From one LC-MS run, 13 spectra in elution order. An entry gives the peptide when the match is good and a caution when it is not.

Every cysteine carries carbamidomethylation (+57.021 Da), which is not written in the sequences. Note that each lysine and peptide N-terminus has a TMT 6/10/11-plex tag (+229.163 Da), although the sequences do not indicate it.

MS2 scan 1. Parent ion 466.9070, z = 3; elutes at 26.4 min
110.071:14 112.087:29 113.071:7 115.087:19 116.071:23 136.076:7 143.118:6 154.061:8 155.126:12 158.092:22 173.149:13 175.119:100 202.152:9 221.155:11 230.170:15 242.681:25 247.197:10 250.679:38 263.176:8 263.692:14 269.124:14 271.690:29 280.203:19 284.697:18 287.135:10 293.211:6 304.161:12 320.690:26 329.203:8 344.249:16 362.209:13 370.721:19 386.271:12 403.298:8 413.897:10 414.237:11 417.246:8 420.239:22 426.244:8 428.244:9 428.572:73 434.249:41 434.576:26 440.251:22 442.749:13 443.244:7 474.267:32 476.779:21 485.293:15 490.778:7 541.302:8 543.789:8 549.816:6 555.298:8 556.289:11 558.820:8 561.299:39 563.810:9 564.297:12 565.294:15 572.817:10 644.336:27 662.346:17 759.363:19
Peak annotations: 175.119 (y1 +R) | 304.161 (y2 +E) | 417.246 (y3 +L) | 474.267 (y4 +G) | 561.299 (y5 +S) | 386.271 (b1 +R) | 271.690 (b2++ +R) | 329.203 (b3++ +D) | 158.092 (y1-NH3) | 287.135 (y2-NH3) | 644.336 (y6-H3PO4) | 759.363 (y7-H3PO4) | 263.176 (b2-NH3++) | 320.690 (b3-NH3++) | 370.721 (b4-H3PO4++) | 414.237 (b5-H3PO4++) | 442.749 (b6-H3PO4++) | 563.810 (b8-H3PO4++) | 434.249 (p-H3PO4+++) | 112.087 (imm. R-NH3) | 230.170 (tag ion)
Top candidate: RRDT[Phospho]SGLER, near certain, 98%
Modified residues: phosphorylation on T4 | Explained intensity: 44% | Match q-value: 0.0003

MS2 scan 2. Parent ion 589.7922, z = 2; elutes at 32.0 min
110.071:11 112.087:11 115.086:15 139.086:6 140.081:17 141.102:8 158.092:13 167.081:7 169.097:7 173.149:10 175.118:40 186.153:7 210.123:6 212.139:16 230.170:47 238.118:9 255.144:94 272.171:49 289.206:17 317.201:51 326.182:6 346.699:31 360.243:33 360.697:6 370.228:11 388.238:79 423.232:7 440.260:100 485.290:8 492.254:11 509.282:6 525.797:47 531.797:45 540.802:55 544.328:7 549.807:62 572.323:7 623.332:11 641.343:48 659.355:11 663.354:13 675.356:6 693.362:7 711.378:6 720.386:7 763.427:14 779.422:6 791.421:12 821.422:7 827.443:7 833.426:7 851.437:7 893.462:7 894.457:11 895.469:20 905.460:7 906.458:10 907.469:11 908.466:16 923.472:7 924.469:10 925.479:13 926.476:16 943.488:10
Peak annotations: 175.118 (y1 +R) | 272.171 (y2 +P) | 440.260 (y4 +PA) | 317.201 (b1 +S) | 388.238 (b2 +A) | 485.290 (b3 +P) | 572.323 (b4 +S) | 158.092 (y1-NH3) | 255.144 (y2-NH3) | 326.182 (y3-NH3) | 423.232 (y4-NH3) | 509.282 (y5-H3PO4) | 693.362 (y7-H3PO4) | 370.228 (b2-H2O) | 641.343 (b5-H3PO4) | 289.206 (a1) | 360.243 (a2) | 544.328 (a4) | 540.802 (p-H3PO4++) | 141.102 (internal AP-CO) | 169.097 (internal AP) | 112.087 (imm. R-NH3) | 230.170 (tag ion)
Top candidate: SAPSS[Phospho]PAPR, very likely, 90% / SAPS[Phospho]SPAPR, long shot, 10%
Modified residues: phosphorylation on S5 | Explained intensity: 56%

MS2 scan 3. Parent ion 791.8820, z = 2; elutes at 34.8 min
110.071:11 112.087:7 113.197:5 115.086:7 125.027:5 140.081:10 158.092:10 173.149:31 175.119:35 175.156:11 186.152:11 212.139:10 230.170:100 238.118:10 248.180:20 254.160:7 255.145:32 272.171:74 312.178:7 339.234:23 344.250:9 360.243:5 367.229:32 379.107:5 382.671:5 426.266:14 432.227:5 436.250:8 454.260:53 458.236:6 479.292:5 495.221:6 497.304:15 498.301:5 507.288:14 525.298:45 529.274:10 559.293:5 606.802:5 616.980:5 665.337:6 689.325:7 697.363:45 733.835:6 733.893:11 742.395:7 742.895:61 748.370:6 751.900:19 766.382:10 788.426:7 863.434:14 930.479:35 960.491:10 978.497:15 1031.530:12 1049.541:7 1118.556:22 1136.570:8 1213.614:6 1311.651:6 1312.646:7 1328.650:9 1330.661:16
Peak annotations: 175.119 (y1 +R) | 272.171 (y2 +P) | 458.236 (y4 +GE) | 529.274 (y5 +A) | 697.363 (y7 +PA) | 367.229 (b1 +H) | 454.260 (b2 +S) | 525.298 (b3 +A) | 158.092 (y1-NH3) | 254.160 (y2-H2O) | 255.145 (y2-NH3) | 766.382 (y8-H3PO4) | 863.434 (y9-H3PO4) | 960.491 (y10-H3PO4) | 1031.530 (y11-H3PO4) | 1118.556 (y12-H3PO4) | 436.250 (b2-H2O) | 507.288 (b3-H2O) | 788.426 (b6-H3PO4) | 1213.614 (b11-H3PO4) | 339.234 (a1) | 426.266 (a2) | 497.304 (a3) | 742.895 (p-H3PO4++) | 110.071 (imm. H) | 112.087 (imm. R-NH3) | 230.170 (tag ion)
Top candidate: HSAPPS[Phospho]PAAGEPR, near certain, 99%
Modified residues: phosphorylation on S6 | Explained intensity: 66%

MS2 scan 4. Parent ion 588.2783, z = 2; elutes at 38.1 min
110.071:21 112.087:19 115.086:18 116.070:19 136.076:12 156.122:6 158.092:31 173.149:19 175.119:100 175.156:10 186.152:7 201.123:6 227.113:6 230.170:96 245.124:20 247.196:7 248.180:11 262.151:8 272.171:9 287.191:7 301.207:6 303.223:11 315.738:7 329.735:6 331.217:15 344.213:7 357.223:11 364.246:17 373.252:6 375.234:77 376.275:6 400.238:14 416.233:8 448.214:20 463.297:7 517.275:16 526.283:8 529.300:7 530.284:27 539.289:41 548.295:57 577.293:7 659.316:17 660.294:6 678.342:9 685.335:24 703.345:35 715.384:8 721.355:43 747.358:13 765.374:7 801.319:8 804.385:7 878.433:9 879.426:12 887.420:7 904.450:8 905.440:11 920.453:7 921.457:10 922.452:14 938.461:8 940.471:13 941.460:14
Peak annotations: 175.119 (y1 +R) | 262.151 (y2 +S) | 375.234 (y3 +L) | 577.293 (y5 +SD) | 678.342 (y6 +T) | 331.217 (b1 +T) | 801.319 (b5) | 158.092 (y1-NH3) | 245.124 (y2-NH3) | 357.223 (y3-H2O) | 747.358 (y7-H3PO4) | 400.238 (b2-H3PO4) | 703.345 (b5-H3PO4) | 303.223 (a1) | 539.289 (p-H3PO4++) | 112.087 (imm. R-NH3) | 230.170 (tag ion)
Top candidate: TS[Phospho]TSDLSR, very likely, 95%
Modified residues: phosphorylation on S2 | Explained intensity: 47%

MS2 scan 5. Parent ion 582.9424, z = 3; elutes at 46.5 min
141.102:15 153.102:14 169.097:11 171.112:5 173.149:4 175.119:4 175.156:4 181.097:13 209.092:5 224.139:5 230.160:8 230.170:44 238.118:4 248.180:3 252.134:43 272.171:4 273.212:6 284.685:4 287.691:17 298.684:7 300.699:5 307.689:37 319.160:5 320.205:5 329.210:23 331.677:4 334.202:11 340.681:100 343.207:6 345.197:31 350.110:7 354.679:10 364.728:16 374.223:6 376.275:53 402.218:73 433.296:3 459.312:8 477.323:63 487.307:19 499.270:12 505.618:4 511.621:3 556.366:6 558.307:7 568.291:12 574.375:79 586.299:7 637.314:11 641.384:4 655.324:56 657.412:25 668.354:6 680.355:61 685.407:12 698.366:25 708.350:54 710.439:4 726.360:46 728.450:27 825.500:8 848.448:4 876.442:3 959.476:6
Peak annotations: 376.275 (y1 +K) | 477.323 (y2 +T) | 574.375 (y3 +P) | 287.691 (y3++) | 345.197 (b1 +D) | 402.218 (b2 +G) | 499.270 (b3 +P) | 586.299 (b4 +S) | 459.312 (y2-H2O) | 230.160 (y2-H2O++) | 556.366 (y3-H2O) | 657.412 (y4-H3PO4) | 329.210 (y4-H3PO4++) | 728.450 (y5-H3PO4) | 364.728 (y5-H3PO4++) | 825.500 (y6-H3PO4) | 568.291 (b4-H2O) | 655.324 (b5-H3PO4) | 726.360 (b6-H3PO4) | 374.223 (a2) | 558.307 (a4) | 141.102 (internal AP-CO) | 169.097 (internal AP) | 350.110 (internal PAT[Phospho]) | 230.170 (tag ion)
Top candidate: DGPSS[Phospho]APAT[Phospho]PTK, very likely, 95%
Modified residues: phosphorylation on S5 and phosphorylation on T9 | Explained intensity: 56% | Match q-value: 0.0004

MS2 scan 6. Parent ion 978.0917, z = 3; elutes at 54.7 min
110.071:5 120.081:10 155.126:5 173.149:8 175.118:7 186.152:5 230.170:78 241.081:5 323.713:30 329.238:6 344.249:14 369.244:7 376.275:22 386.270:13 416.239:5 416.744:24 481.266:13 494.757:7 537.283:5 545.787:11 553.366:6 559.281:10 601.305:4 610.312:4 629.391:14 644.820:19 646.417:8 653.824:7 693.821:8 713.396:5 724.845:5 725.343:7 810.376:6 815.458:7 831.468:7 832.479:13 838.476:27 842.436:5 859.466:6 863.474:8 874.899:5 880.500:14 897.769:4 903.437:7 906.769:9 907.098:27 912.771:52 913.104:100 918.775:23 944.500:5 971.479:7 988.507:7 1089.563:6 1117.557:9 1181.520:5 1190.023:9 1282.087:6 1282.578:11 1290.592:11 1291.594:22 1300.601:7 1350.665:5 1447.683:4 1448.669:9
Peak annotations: 376.275 (y1 +K) | 646.417 (y4 +GGR) | 323.713 (y4++) | 832.479 (y6 +GE) | 416.744 (y6++) | 481.266 (y7++ +E) | 545.787 (y8++ +E) | 610.312 (y9++ +E) | 386.270 (b1 +R) | 859.466 (b5) | 988.507 (b6 +E) | 494.757 (b6++) | 1117.557 (b7 +E) | 559.281 (b7++) | 629.391 (y4-NH3) | 815.458 (y6-NH3) | 944.500 (y7-NH3) | 601.305 (y9-H2O++) | 644.820 (y10-H3PO4++) | 553.366 (b3-NH3) | 713.396 (b4-NH3) | 842.436 (b5-NH3) | 971.479 (b6-NH3) | 1448.669 (b10-H3PO4) | 831.468 (a5) | 120.081 (imm. F) | 230.170 (tag ion)
Top candidate: RIACEEEFS[Phospho]DS[Phospho]EEEGEGGRK, near certain, 99%
Modified residues: phosphorylation on S9 and phosphorylation on S11 | Explained intensity: 43% | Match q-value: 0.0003

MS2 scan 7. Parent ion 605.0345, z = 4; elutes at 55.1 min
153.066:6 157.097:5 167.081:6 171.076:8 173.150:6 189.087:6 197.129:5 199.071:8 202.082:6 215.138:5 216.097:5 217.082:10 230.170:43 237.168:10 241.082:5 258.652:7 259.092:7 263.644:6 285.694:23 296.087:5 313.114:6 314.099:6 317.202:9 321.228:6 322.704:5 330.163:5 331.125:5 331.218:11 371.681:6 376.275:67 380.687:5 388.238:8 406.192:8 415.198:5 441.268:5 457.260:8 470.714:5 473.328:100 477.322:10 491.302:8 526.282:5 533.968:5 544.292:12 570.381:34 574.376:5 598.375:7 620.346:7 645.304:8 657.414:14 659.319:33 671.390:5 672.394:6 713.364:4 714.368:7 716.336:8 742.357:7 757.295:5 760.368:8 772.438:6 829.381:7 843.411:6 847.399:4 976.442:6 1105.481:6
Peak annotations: 376.275 (y1 +K) | 473.328 (y2 +P) | 237.168 (y2++) | 570.381 (y3 +P) | 285.694 (y3++) | 657.414 (y4 +S) | 772.438 (y5 +D) | 317.202 (b1 +S) | 388.238 (b2 +A) | 757.295 (b5 +S[Phospho]SD) | 457.260 (b3-H3PO4) | 544.292 (b4-H3PO4) | 659.319 (b5-H3PO4) | 760.368 (b6-H3PO4) | 847.399 (b7-H3PO4) | 976.442 (b8-H3PO4) | 1105.481 (b9-H3PO4) | 171.076 (internal TS-H2O) | 189.087 (internal TS) | 199.071 (internal DT-H2O) | 202.082 (internal NS) | 216.097 (internal SQ) | 217.082 (internal DT) | 241.082 (internal EE-H2O) | 259.092 (internal EE) | 313.114 (internal SQD-H2O) | 331.125 (internal SQD) | 230.170 (tag ion)
Top candidate: SAS[Phospho]SDTSEELNSQDSPPK, very likely, 85% / SASS[Phospho]DTSEELNSQDSPPK, long shot, 15%
Modified residues: phosphorylation on S3 | Explained intensity: 68%

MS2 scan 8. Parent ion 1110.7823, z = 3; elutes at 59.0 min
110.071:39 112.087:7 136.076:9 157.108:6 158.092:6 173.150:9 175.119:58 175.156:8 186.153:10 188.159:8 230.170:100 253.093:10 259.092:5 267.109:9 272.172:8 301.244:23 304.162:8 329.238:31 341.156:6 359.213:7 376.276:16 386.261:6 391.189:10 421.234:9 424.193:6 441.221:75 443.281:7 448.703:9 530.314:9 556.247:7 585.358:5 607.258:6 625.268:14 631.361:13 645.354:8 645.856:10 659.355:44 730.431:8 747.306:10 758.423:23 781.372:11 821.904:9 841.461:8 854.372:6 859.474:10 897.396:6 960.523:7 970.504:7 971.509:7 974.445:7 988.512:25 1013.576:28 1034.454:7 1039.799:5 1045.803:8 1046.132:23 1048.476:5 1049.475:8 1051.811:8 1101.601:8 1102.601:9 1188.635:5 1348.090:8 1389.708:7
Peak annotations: 175.119 (y1 +R) | 304.162 (y2 +E) | 441.221 (y3 +H) | 556.247 (y4 +D) | 329.238 (b1 +V) | 386.261 (b2 +G) | 443.281 (b3 +G) | 530.314 (b4 +S) | 659.355 (b5 +E) | 758.423 (b6 +V) | 859.474 (b7 +T) | 988.512 (b8 +E) | 1101.601 (b9 +L) | 1188.635 (b10 +S) | 1389.708 (b13 +GSG) | 157.108 (y1-H2O) | 158.092 (y1-NH3) | 424.193 (y3-NH3) | 625.268 (y5-H3PO4) | 781.372 (y6-H3PO4) | 391.189 (y6-H3PO4++) | 448.703 (y7-H3PO4++) | 841.461 (b7-H2O) | 970.504 (b8-H2O) | 301.244 (a1) | 631.361 (a5) | 730.431 (a6) | 960.523 (a8) | 253.093 (internal HD) | 267.109 (internal HE) | 110.071 (imm. H) | 112.087 (imm. R-NH3) | 136.076 (imm. Y) | 230.170 (tag ion) | 971.509 (b8-H2O M+1) | 1102.601 (b9 M+1)
Top candidate: VGGSEVTELSGSGHDS[Phospho]SYYDDRS[Phospho]DHER, long shot, 30% / VGGSEVTELSGSGHDSS[Phospho]YYDDRS[Phospho]DHER, long shot, 30% / VGGSEVTELSGSGHDSSYY[Phospho]DDRS[Phospho]DHER, long shot, 15% / VGGSEVTELSGSGHDSSY[Phospho]YDDRS[Phospho]DHER, long shot, 15%

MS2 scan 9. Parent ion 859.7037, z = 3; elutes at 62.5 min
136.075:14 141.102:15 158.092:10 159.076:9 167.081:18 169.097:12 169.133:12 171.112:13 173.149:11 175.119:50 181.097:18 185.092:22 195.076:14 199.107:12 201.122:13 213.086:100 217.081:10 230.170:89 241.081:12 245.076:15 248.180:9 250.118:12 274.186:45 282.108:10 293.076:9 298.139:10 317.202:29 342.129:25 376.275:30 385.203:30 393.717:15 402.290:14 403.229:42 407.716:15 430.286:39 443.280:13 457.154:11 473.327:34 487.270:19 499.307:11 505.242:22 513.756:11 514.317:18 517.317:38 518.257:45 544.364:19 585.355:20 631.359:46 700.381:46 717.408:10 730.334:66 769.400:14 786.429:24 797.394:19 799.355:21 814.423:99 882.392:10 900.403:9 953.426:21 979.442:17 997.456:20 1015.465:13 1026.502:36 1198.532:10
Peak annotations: 175.119 (y1 +R) | 274.186 (y2 +V) | 403.229 (y3 +E) | 518.257 (y4 +D) | 730.334 (y6 +PD) | 317.202 (b1 +S) | 430.286 (b2 +L) | 517.317 (b3 +S) | 631.359 (b4 +N) | 158.092 (y1-NH3) | 799.355 (y7-H3PO4) | 900.403 (y8-H3PO4) | 997.456 (y9-H3PO4) | 499.307 (b3-H2O) | 700.381 (b5-H3PO4) | 814.423 (b6-H3PO4) | 1026.502 (b8-H3PO4) | 402.290 (a2) | 159.076 (internal GT) | 171.112 (internal TP-CO) | 181.097 (internal TP-H2O) | 185.092 (internal PD-CO) | 199.107 (internal TP) | 201.122 (internal LS) | 213.086 (internal PD) | 217.081 (internal DE-CO) | 245.076 (internal DE) | 457.154 (internal PDDE) | 230.170 (tag ion)
Top candidate: SLSNS[Phospho]NPDISGTPTS[Phospho]PDDEVR, likely, 75% / SLSNS[Phospho]NPDISGT[Phospho]PTSPDDEVR, long shot, 15% / SLSNS[Phospho]NPDIS[Phospho]GTPTSPDDEVR, long shot, 5%

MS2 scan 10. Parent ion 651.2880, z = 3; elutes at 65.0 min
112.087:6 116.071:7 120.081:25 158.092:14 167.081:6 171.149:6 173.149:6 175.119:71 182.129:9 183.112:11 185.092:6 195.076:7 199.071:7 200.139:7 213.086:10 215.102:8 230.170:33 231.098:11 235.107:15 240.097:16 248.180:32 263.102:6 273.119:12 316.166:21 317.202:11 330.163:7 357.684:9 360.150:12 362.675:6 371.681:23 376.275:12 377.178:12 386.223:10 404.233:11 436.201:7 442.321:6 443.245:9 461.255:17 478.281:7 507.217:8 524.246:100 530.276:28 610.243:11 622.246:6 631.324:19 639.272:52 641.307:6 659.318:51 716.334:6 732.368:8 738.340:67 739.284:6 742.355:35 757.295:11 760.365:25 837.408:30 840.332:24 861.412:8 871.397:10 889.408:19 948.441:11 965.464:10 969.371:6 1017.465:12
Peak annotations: 175.119 (y1 +R) | 377.178 (y3 +SD) | 524.246 (y4 +F) | 639.272 (y5 +D) | 738.340 (y6 +V) | 837.408 (y7 +V) | 965.464 (y8 +Q) | 317.202 (b1 +S) | 404.233 (b2 +S) | 461.255 (b3 +G) | 757.295 (b5 +S[Phospho]E) | 158.092 (y1-NH3) | 273.119 (y2-NH3) | 360.150 (y3-NH3) | 507.217 (y4-NH3) | 622.246 (y5-NH3) | 948.441 (y8-NH3) | 386.223 (b2-H2O) | 443.245 (b3-H2O) | 530.276 (b4-H3PO4) | 610.243 (b4-H2O) | 659.318 (b5-H3PO4) | 739.284 (b5-H2O) | 760.365 (b6-H3PO4) | 840.332 (b6-H2O) | 889.408 (b7-H3PO4) | 969.371 (b7-H2O) | 1017.465 (b8-H3PO4) | 213.086 (internal ET-H2O) | 215.102 (internal VD) | 231.098 (internal ET) | 235.107 (internal FS) | 263.102 (internal DF) | 112.087 (imm. R-NH3) | 120.081 (imm. F) | 230.170 (tag ion)
Top candidate: SSGS[Phospho]ETEQVVDFSDR, very likely, 90% / SS[Phospho]GSETEQVVDFSDR, long shot, 10%
Modified residues: phosphorylation on S4 | Explained intensity: 71%

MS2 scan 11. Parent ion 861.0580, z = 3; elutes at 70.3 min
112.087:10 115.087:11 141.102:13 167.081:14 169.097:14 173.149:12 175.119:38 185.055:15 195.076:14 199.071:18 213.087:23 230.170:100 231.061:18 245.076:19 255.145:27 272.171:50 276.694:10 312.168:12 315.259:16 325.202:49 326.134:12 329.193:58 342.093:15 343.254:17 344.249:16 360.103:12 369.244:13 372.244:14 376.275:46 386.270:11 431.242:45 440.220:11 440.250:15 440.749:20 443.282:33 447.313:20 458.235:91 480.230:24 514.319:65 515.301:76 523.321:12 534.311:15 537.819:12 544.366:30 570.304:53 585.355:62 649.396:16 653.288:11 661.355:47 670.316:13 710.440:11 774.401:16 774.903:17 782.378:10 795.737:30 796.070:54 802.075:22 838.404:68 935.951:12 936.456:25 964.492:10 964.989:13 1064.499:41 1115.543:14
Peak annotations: 175.119 (y1 +R) | 272.171 (y2 +P) | 329.193 (y3 +G) | 458.235 (y4 +E) | 670.316 (y6 +PD) | 838.404 (y8 +PA) | 1064.499 (y10 +PE) | 343.254 (b1 +L) | 515.301 (b3 +GD) | 255.145 (y2-NH3) | 312.168 (y3-NH3) | 653.288 (y6-NH3) | 570.304 (b10-H3PO4++) | 315.259 (a1) | 112.087 (imm. R-NH3) | 230.170 (tag ion)
Top candidate: LGDLGGGS[Phospho]RDLS[Phospho]PEPAPDEGPR, very likely, 90%
Modified residues: phosphorylation on S8 and phosphorylation on S12 | Explained intensity: 40% | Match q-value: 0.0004

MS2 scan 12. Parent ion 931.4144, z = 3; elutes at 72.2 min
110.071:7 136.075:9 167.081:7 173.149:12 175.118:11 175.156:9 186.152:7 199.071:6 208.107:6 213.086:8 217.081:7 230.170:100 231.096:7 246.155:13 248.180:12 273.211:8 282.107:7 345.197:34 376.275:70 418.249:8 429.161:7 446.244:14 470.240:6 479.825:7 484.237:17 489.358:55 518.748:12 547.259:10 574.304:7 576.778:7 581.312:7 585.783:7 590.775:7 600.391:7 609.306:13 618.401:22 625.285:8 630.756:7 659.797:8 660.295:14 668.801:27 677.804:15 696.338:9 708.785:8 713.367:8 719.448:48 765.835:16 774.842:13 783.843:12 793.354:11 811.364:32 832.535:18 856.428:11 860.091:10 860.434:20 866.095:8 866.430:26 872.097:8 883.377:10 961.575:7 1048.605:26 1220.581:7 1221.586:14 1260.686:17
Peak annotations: 376.275 (y1 +K) | 489.358 (y2 +L) | 618.401 (y3 +E) | 719.448 (y4 +T) | 832.535 (y5 +I) | 961.575 (y6 +E) | 1048.605 (y7 +S) | 1260.686 (y9 +PD) | 345.197 (b1 +D) | 446.244 (b2 +T) | 609.306 (b3 +Y) | 696.338 (b4 +S) | 811.364 (b5 +D) | 484.237 (b6++ +R) | 600.391 (y3-H2O) | 793.354 (b5-H2O) | 518.748 (b7-H3PO4++) | 547.259 (b8-H3PO4++) | 590.775 (b9-H3PO4++) | 630.756 (b9-H2O++) | 418.249 (a2) | 581.312 (a3) | 199.071 (internal SE-H2O) | 213.086 (internal PD) | 217.081 (internal SE) | 231.096 (internal TE) | 429.161 (internal PDSE) | 136.075 (imm. Y) | 230.170 (tag ion)
Top candidate: DTYSDRS[Phospho]GSSS[Phospho]PDSEITELK, likely, 70% / DTYSDRS[Phospho]GS[Phospho]SSPDSEITELK, long shot, 15% / DTYSDRS[Phospho]GSS[Phospho]SPDSEITELK, long shot, 10%

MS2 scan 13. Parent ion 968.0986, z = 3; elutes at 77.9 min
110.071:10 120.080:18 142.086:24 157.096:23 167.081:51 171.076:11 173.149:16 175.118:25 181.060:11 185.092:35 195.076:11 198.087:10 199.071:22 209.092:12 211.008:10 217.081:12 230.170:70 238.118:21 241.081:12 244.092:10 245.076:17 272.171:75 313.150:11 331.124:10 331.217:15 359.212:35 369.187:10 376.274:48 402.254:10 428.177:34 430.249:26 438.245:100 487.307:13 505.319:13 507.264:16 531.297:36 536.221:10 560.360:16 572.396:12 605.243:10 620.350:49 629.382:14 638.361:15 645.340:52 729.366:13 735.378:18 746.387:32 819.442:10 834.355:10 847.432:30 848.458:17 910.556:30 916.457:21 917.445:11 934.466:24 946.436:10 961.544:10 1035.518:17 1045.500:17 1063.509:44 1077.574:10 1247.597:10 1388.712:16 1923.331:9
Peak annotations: 175.118 (y1 +R) | 272.171 (y2 +P) | 536.221 (y4 +PS[Phospho]) | 359.212 (b1 +E) | 430.249 (b2 +A) | 531.297 (b3 +T) | 645.340 (b4 +N) | 746.387 (b5 +T) | 847.432 (b6 +T) | 934.466 (b7 +S) | 1063.509 (b8 +E) | 1247.597 (b10 +PS) | 438.245 (y4-H3PO4) | 605.243 (y5-H3PO4) | 946.436 (y8-H3PO4) | 729.366 (b5-NH3) | 916.457 (b7-H2O) | 917.445 (b7-NH3) | 1045.500 (b8-H2O) | 331.217 (a1) | 402.254 (a2) | 819.442 (a6) | 1035.518 (a8) | 157.096 (internal PS-CO) | 167.081 (internal PS-H2O) | 185.092 (internal PS) | 199.071 (internal SE-H2O) | 217.081 (internal SE) | 244.092 (internal QD) | 313.150 (internal PSQ) | 331.124 (internal SQD) | 428.177 (internal PSQD) | 230.170 (tag ion)
Top candidate: EATNTTSEPSAPSQDLLDLS[Phospho]PS[Phospho]PR, very likely, 90%
Modified residues: phosphorylation on S20 and phosphorylation on S22 | Explained intensity: 64%

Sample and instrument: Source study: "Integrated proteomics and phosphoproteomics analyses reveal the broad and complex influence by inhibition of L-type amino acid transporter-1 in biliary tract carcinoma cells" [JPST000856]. The sample is from Homo sapiens. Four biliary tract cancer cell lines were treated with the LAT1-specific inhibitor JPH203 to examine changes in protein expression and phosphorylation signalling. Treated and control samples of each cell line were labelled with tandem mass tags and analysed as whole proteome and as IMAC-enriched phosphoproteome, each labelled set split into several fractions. Cells treated with JPH203 for 1 day; proteins digested, TMT-labelled, phosphopeptides enriched by immobilized metal affinity chromatography (IMAC) or whole proteome analysed; fractionated; LC-MS/MS on Q Exactive with MS2-based TMT quantitation. Conditions of this sample: strain: KKU-055; material: biliary tract cancer cells; extract: IMAC phosphopeptide enrichment. Enzymatic digestion was performed using trypsin. Instrument used: Q Exactive.